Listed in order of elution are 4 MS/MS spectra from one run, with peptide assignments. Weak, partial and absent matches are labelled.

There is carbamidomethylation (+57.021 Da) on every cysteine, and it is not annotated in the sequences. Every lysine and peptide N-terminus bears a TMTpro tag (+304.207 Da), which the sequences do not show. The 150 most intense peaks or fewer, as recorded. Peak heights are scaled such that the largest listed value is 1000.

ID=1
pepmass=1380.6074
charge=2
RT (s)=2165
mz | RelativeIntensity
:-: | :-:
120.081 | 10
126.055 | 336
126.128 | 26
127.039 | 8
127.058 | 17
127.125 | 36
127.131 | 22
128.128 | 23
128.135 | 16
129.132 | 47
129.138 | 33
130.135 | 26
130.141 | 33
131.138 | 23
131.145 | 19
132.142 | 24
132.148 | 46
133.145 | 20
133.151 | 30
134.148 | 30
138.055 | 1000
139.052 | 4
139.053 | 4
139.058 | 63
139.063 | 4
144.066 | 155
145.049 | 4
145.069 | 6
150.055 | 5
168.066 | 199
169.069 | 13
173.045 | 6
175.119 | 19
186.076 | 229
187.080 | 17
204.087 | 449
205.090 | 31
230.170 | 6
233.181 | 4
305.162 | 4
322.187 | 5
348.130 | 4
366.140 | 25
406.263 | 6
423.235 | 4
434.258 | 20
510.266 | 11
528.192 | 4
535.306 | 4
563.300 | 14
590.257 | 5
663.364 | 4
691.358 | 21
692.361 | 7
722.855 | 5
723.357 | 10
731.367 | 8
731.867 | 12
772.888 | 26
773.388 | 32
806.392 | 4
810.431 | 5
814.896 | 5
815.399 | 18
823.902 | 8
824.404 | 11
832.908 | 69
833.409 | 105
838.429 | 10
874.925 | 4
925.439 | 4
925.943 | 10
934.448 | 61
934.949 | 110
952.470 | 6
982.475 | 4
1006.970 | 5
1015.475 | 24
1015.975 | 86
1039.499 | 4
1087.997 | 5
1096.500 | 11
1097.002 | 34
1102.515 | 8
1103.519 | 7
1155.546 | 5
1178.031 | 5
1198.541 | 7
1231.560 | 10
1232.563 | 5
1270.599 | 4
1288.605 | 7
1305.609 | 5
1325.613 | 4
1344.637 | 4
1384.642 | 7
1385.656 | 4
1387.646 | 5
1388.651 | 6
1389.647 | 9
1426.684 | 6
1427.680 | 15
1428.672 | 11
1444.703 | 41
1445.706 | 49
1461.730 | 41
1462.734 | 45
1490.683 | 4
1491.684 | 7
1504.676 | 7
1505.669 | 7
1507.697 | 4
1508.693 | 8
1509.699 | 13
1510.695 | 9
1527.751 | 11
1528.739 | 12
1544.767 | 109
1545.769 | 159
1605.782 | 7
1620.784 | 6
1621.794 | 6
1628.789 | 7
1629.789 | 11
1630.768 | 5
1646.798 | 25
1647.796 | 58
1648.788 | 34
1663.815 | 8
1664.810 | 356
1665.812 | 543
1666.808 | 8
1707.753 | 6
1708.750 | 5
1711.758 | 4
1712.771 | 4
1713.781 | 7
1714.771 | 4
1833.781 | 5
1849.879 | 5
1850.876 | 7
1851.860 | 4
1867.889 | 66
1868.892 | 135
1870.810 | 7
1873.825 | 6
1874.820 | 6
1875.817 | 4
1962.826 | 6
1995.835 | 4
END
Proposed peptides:
#1 EEQFN(HexNAc4Hex3)STFR, highly likely, 90%
Modifications: an N-glycan of composition HexNAc4Hex3 on N5 | Mass error: +0.8 ppm | Backbone bonds with an ion: 5 of 8 | Taxon: Homo sapiens | Residues the ladder does not order: F4-N5, S6-F8
Explained peaks: ox HexNAc fragment at 138.06, Y1 isotope at 1665.81, ox HexNAc at 204.09, Y1 at 1664.81, ox HexNAc-H2O at 186.08, ox HexNAc-2H2O at 168.07, ox HexNAc fragment at 144.07, Y2 isotope at 1868.89, Y1^2+ isotope at 833.41, Y1^2+ at 832.91, Y2 at 1867.89, ox HexNAc fragment isotope at 139.06, reporter ion at 129.13, reporter ion at 132.15, Y0 isotope at 1462.73, Y0 at 1461.73, reporter ion at 127.13, reporter ion at 129.14, reporter ion at 130.14, ox HexNAc isotope at 205.09, reporter ion at 133.15, reporter ion at 134.15, reporter ion at 126.13, reporter ion at 130.14, ox HexHexNAc at 366.14, reporter ion at 132.14, Y3^2+ at 1015.48, reporter ion at 131.14, reporter ion at 128.13, reporter ion at 127.13, b3 at 691.36, reporter ion at 133.15, b1 at 434.26, reporter ion at 131.15, y1 at 175.12, ox HexNAc-H2O isotope at 187.08, reporter ion at 128.14, b2 at 563.30, ox HexNAc-2H2O isotope at 169.07, y4 at 510.27, Y4^2+ at 1096.50, immonium F at 120.08, Y1 2nd isotope at 1666.81, b3 isotope at 692.36, ox HexNAc fragment isotope at 145.07

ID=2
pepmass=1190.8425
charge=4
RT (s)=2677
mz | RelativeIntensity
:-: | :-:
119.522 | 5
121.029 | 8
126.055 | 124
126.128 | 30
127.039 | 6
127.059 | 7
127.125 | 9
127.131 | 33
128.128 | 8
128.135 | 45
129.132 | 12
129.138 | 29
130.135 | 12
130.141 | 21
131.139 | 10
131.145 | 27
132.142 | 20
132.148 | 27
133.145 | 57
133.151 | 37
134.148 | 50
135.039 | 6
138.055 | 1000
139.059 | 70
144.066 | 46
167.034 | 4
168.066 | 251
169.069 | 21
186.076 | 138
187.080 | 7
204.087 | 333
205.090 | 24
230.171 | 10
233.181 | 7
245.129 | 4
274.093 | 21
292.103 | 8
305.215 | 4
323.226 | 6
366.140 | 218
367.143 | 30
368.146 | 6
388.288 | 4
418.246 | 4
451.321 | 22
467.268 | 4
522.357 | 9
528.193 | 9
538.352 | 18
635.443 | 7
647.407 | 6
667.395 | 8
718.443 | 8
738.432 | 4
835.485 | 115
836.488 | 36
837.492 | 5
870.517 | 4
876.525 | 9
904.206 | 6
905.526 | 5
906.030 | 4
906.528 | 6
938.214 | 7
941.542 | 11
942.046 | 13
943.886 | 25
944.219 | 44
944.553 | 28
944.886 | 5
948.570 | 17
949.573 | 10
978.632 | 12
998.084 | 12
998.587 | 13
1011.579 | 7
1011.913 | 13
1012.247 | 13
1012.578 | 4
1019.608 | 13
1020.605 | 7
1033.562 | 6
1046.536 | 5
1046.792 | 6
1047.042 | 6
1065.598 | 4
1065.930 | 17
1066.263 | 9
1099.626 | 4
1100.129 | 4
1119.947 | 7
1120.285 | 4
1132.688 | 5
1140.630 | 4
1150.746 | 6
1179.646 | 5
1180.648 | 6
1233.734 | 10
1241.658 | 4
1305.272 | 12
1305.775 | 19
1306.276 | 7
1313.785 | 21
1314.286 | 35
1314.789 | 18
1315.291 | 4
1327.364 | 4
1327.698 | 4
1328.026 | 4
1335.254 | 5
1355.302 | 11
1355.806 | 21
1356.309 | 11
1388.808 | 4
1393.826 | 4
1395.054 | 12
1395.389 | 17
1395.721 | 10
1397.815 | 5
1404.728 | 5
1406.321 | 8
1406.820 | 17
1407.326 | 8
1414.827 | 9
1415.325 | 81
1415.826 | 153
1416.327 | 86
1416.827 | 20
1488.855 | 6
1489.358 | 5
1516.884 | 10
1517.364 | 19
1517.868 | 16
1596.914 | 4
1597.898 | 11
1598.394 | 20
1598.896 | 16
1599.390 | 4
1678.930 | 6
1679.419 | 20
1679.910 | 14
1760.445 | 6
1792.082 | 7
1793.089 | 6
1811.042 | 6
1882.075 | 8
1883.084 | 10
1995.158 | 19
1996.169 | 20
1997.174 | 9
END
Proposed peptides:
#1 TQLAKNETLALPAESK plus an N-glycan near 2134 Da; its composition is open, highly likely, 90%
Explained peaks: ox HexNAc fragment at 138.06, ox HexNAc at 204.09, ox HexNAc-2H2O at 168.07, ox HexHexNAc at 366.14, Y1^2+ isotope at 1415.83, ox HexNAc-H2O at 186.08, y5 at 835.49, Y1^2+ 2nd isotope at 1416.33, Y1^2+ at 1415.33, ox HexNAc fragment isotope at 139.06, reporter ion at 133.15, reporter ion at 134.15, ox HexNAc fragment at 144.07, reporter ion at 128.14, Y1^3+ isotope at 944.22, reporter ion at 133.15, y5 isotope at 836.49, Y0^2+ isotope at 1314.29, reporter ion at 127.13, ox HexHexNAc isotope at 367.14, reporter ion at 126.13, reporter ion at 129.14, Y1^3+ 2nd isotope at 944.55, reporter ion at 132.15, reporter ion at 131.15, Y1^3+ at 943.89, ox HexNAc isotope at 205.09, y1 at 451.32, Y0^2+ at 1313.79, reporter ion at 130.14, ox HexNAc-2H2O isotope at 169.07, Y1^2+ 3rd isotope at 1416.83, Y3^2+ isotope at 1598.39, reporter ion at 132.14, Y0^2+ 2nd isotope at 1314.79, y2 at 538.35, y6 at 948.57, Y3^2+ 2nd isotope at 1598.90, y7 at 1019.61, reporter ion at 130.14, reporter ion at 129.13, Y3^2+ at 1597.90, reporter ion at 131.14, y6 isotope at 949.57, reporter ion at 127.13, reporter ion at 128.13, ox HexNAc-H2O isotope at 187.08, y7 isotope at 1020.61, ox HexHexNAc 2nd isotope at 368.15, Y1^3+ 3rd isotope at 944.89, y5 2nd isotope at 837.49, intact tag at 305.22, Y3^2+ 3rd isotope at 1599.39, Y0^2+ 3rd isotope at 1315.29

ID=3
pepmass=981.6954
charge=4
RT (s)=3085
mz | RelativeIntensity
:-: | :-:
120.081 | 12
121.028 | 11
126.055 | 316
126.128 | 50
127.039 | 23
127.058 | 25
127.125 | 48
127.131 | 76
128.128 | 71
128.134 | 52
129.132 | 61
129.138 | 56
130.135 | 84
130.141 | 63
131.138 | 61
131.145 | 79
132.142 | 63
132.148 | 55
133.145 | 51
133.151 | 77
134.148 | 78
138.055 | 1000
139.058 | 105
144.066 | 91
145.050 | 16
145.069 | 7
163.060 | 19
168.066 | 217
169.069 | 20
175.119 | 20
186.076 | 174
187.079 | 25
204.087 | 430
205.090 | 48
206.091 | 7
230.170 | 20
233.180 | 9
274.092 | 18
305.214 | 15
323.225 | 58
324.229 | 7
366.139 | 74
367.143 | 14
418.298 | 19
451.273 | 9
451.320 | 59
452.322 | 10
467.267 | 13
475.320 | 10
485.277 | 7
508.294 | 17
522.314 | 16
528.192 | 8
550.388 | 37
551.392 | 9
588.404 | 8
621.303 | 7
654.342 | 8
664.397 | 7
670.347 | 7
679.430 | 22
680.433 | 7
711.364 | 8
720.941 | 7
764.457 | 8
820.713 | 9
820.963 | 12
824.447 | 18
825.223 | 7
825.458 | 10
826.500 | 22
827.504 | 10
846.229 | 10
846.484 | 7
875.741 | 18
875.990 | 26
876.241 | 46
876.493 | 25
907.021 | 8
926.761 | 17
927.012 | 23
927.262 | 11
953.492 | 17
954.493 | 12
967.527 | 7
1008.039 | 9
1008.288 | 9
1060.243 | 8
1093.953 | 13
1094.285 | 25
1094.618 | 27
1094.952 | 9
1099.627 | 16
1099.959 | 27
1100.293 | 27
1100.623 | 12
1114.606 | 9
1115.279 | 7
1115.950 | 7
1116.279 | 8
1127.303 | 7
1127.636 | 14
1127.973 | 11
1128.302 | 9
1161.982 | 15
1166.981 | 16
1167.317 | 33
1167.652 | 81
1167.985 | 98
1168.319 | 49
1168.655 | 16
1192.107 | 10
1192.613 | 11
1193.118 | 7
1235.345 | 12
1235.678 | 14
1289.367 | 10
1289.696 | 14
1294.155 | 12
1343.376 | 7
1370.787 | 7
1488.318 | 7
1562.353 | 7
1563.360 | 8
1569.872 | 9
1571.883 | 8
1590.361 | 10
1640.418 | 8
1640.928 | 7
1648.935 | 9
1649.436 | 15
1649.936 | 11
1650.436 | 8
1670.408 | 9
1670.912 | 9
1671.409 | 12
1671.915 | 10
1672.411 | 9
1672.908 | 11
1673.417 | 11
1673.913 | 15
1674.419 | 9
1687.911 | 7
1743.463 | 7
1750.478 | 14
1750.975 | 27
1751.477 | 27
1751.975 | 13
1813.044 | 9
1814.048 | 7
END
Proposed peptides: none found

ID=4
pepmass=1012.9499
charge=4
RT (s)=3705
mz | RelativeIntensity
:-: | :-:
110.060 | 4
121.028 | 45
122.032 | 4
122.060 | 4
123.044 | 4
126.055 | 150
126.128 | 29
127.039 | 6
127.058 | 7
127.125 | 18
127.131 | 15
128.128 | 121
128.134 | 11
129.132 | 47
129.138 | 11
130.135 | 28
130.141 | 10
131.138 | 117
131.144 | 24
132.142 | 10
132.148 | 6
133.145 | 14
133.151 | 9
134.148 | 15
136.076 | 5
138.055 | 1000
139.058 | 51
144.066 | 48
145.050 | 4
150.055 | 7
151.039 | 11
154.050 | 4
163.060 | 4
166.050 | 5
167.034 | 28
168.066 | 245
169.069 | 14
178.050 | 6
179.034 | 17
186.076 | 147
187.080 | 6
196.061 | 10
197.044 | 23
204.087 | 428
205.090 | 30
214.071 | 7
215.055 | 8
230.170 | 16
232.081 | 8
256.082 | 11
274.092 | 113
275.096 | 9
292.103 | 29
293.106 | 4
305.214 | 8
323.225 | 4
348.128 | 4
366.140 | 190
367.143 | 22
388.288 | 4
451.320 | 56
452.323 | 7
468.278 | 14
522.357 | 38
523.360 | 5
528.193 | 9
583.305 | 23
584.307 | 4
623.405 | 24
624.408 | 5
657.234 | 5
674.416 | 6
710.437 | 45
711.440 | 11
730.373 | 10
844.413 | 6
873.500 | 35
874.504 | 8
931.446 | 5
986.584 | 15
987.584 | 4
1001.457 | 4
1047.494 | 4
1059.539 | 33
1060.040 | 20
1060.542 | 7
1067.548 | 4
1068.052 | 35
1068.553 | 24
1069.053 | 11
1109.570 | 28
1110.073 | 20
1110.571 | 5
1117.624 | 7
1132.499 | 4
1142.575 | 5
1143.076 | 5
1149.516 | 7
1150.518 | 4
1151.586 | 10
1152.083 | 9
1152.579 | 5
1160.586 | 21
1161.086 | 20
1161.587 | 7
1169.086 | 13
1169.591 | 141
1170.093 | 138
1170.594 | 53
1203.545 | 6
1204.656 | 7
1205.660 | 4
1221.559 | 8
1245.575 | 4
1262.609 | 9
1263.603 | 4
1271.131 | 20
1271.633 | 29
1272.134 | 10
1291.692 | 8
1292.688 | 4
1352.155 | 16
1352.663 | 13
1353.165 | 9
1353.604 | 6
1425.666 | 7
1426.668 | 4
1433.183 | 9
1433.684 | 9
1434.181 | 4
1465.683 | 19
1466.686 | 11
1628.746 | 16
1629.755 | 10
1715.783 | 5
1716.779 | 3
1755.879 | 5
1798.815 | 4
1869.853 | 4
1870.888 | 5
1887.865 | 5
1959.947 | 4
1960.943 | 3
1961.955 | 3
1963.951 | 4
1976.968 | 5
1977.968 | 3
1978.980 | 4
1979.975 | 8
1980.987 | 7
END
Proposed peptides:
#1 YDFN(HexNAc4Hex5NeuAc1)SSMLYSTAK, highly likely, 90%
Modifications: an N-glycan of composition HexNAc4Hex5NeuAc1 on N4 | Mass error: +0.8 ppm | Backbone bonds with an ion: 8 of 12 | Taxon: Homo sapiens | Residues the ladder does not order: F3-M7
Explained peaks: ox HexNAc fragment at 138.06, ox HexNAc at 204.09, ox HexNAc-2H2O at 168.07, ox HexHexNAc at 366.14, ox HexNAc-H2O at 186.08, Y1^2+ at 1169.59, Y1^2+ isotope at 1170.09, reporter ion at 128.13, reporter ion at 131.14, ox NeuAc-H2O at 274.09, y1 at 451.32, Y1^2+ 2nd isotope at 1170.59, ox HexNAc fragment isotope at 139.06, ox HexNAc fragment at 144.07, reporter ion at 129.13, y4 at 710.44, y2 at 522.36, y5 at 873.50, Y0^2+ at 1068.05, ox HexNAc isotope at 205.09, Y2^2+ isotope at 1271.63, reporter ion at 126.13, ox NeuAc at 292.10, reporter ion at 130.14, reporter ion at 131.14, Y0^2+ isotope at 1068.55, y3 at 623.41, b2 at 583.31, ox HexHexNAc isotope at 367.14, Y2^2+ at 1271.13, reporter ion at 127.13, Y3^2+ at 1352.16, reporter ion at 127.13, reporter ion at 134.15, y6 at 986.58, reporter ion at 133.15, ox HexNAc-2H2O isotope at 169.07, b1 at 468.28, Y3^2+ isotope at 1352.66, reporter ion at 129.14, Y0^2+ 2nd isotope at 1069.05, reporter ion at 128.13, y4 isotope at 711.44, Y2^2+ 2nd isotope at 1272.13, reporter ion at 132.14, reporter ion at 130.14, reporter ion at 133.15, Y3^2+ 2nd isotope at 1353.17, ox NeuAc-H2O isotope at 275.10, y5 isotope at 874.50, intact tag at 305.21, y1 isotope at 452.32, reporter ion at 132.15, ox HexNAc-H2O isotope at 187.08, y3 isotope at 624.41, y2 isotope at 523.36, y6 isotope at 987.58, b2 isotope at 584.31, ox NeuAc isotope at 293.11

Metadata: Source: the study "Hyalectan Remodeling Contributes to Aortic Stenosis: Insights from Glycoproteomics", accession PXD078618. The origin of the sample is Homo sapiens. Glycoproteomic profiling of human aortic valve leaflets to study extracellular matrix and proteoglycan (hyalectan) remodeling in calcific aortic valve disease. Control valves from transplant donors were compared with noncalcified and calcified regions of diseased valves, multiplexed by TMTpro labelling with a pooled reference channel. Experimental condition: material: aortic valve leaflet; extract: guanidine HCl extract, glycopeptide enriched (HILIC-Z); multiplexed groups: control valve, noncalcified and calcified regions of diseased valve, pooled reference. The digestion used trypsin. Data were collected with HCD fragmentation on Orbitrap Ascend.